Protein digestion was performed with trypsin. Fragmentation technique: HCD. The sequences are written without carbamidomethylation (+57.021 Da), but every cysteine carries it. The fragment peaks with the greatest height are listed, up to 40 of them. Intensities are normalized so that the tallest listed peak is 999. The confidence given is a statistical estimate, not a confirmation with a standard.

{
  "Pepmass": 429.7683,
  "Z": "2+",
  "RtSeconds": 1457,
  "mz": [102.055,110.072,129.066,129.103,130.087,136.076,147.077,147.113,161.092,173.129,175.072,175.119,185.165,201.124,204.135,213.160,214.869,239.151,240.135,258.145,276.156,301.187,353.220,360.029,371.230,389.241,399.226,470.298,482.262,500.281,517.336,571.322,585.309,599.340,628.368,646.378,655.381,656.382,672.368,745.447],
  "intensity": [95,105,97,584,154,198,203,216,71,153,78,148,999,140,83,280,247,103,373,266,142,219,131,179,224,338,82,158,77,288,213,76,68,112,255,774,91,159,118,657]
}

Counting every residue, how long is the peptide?
Peptide length = 7 residues.

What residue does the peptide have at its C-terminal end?
Lysine, written K.

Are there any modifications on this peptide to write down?
No, there is none to report.

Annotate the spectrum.
147.113: y1
276.156: y2
389.241: y3
517.336: y4
646.378: y5
745.447: y6
213.160: b2
470.298: b4
129.103: y1-H2O
130.087: y1-NH3
258.145: y2-H2O
371.230: y3-H2O
628.368: y5-H2O
185.165: a2
102.055: imm(E)

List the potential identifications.
IVEKLEK, 90%